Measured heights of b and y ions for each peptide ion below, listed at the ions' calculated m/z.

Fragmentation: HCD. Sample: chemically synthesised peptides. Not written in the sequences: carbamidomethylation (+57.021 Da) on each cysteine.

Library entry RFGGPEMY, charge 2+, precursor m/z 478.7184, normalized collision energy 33
182.081 380 y1
313.122 70 y2
418.220 190 b4
515.273 30 b5
644.315 999 b6
775.356 240 b7

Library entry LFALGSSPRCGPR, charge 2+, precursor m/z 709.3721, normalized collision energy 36
175.119 250 y1
261.160 999 b2
332.197 599 b3
371.693 150 y6^2
487.235 150 y9^2
489.224 150 y4
579.296 200 y11^2
652.830 150 y12^2
973.463 200 y9
1086.547 150 y10

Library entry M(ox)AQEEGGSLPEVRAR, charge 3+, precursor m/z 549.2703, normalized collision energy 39
175.119 250 y1
219.080 200 b2
246.156 110 y2
251.166 300 y4^2
347.138 180 b3
364.214 490 y6^2
402.257 30 y3
420.756 140 y7^2
464.272 110 y8^2
476.181 20 b4
492.783 180 y9^2
501.326 180 y4
521.294 999 y10^2
585.815 649 y11^2
630.368 40 y5
650.336 589 y12^2
714.365 260 y13^2
727.421 400 y6
749.884 170 y14^2
840.505 30 y7
927.537 20 y8
984.559 20 y9
1041.580 50 y10
1170.623 20 y11
1299.665 10 y12

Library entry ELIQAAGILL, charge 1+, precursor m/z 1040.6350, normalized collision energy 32
243.134 569 b2
356.218 410 b3
484.277 679 b4
555.314 999 b5
626.351 170 b6
683.372 969 b7
796.456 440 b8

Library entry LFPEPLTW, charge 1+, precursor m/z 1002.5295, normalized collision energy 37
205.097 300 y1
261.160 130 b2
306.145 999 y2
358.213 30 b3
419.229 50 y3
516.282 340 y4
584.308 20 b5
645.324 10 y5
742.377 20 y6

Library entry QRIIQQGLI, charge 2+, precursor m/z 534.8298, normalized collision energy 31
132.102 160 y1
245.186 100 y2
285.167 60 b2
320.200 70 b5^2
384.230 110 b6^2
398.251 30 b3
412.741 300 b7^2
430.266 10 y4
469.283 20 b8^2
511.335 230 b4
639.394 320 b5
767.452 180 b6
824.474 999 b7
937.558 240 b8

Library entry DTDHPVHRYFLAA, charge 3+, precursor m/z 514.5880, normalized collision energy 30
161.092 270 y2
217.082 50 b2
274.176 10 y3
469.168 120 b4
479.728 50 b8^2
537.298 30 y9^2
561.260 170 b9^2
605.828 40 y10^2
634.794 999 b10^2
663.341 70 y11^2
691.336 779 b11^2
713.865 60 y12^2
726.855 330 b12^2
1073.589 60 y9

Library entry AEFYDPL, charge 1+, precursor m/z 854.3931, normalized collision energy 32
132.102 10 y1
201.087 579 b2
229.155 999 y2
344.182 190 y3
348.155 340 b3
511.219 20 b4
626.246 40 b5